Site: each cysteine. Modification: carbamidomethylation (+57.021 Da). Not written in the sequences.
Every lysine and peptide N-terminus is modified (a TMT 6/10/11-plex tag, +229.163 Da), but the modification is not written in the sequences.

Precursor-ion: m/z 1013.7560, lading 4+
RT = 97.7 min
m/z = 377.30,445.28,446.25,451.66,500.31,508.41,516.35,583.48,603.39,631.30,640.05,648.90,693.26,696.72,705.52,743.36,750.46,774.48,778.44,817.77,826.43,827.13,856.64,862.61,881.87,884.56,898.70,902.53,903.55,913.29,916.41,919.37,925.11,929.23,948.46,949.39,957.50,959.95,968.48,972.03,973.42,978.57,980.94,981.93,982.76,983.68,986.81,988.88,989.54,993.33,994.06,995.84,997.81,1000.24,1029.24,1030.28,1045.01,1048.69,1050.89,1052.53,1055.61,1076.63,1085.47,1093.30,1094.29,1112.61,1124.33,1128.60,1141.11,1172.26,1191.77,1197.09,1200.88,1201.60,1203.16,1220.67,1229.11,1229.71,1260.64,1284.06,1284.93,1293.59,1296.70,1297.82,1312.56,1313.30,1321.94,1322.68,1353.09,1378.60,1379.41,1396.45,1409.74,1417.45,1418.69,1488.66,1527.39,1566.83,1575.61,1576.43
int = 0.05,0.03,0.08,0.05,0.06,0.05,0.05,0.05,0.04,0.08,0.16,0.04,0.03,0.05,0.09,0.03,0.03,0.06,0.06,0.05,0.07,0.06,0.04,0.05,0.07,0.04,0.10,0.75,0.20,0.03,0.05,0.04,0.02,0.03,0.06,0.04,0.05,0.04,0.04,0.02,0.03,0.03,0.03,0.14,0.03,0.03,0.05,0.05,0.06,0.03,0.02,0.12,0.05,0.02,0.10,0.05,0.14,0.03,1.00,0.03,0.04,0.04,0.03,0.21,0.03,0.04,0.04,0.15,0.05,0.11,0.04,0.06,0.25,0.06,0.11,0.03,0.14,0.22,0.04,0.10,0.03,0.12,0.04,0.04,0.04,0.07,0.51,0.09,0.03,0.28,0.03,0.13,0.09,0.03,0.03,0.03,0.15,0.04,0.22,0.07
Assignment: SQASGNQPPSILGQGGSAQN[Deamidated]M[Oxidation]GPRPGAPSQGLFGQPSSR
ID confidence: 0.35
Could also be: SQASGNQPPSILGQGGSAQNM[Oxidation]GPRPGAPSQGLFGQPSSR selected as M+1 (prob. 0.25); SQASGNQPPSILGQ[Deamidated]GGSAQNM[Oxidation]GPRPGAPSQGLFGQPSSR (prob. 0.25); SQASGNQPPSILGQGGSAQ[Deamidated]NM[Oxidation]GPRPGAPSQGLFGQPSSR (prob. 0.10)
Source protein: Nuclear receptor coactivator 5 (NCOA5, Q9HCD5) | Protein positions: 477-515
Interpreted peaks for the leading candidate:
ion	m/z
b2	445.28
b3	516.35
b4	603.39
y6	631.30
b12++	705.52
b6	774.48
y7	778.44
y18++ or b17++	898.70
b7	902.53
b7 iso1	903.55
y9	948.46
y9 iso1	949.39
y19++	972.03
y32-H2O+++	1045.01
y32+++	1050.89
y10	1076.63
y24++	1200.88
y25++	1229.71
y12	1260.64
b24++	1284.06
y26++	1293.59
b11	1296.70
b11 iso1	1297.82
y27++	1321.94
y28++	1378.60
b27++	1396.45
b12	1409.74
y31++	1527.39
y32++	1575.61

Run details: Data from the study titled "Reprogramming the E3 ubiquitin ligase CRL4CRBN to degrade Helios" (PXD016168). The biological source of the sample is Homo sapiens. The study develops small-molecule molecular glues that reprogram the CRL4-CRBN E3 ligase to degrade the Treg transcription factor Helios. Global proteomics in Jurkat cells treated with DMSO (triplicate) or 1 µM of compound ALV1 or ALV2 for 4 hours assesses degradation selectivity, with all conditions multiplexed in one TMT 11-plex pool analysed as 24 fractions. Recorded for this sample: run type: fraction series; strain: Jurkat; material: cells; health: T-cell acute lymphoblastic leukemia cell line; time: 4 hours; tmt channels: vehicle (DMSO) x3, ALV1 1 µM, ALV2 1 µM; fraction: 12. Proteins were cut into peptides with trypsin. For these measurements the instrument was Orbitrap Fusion Lumos and fragmentation was done by CID. Fragments were measured at unit resolution, so match them within 0.5 m/z.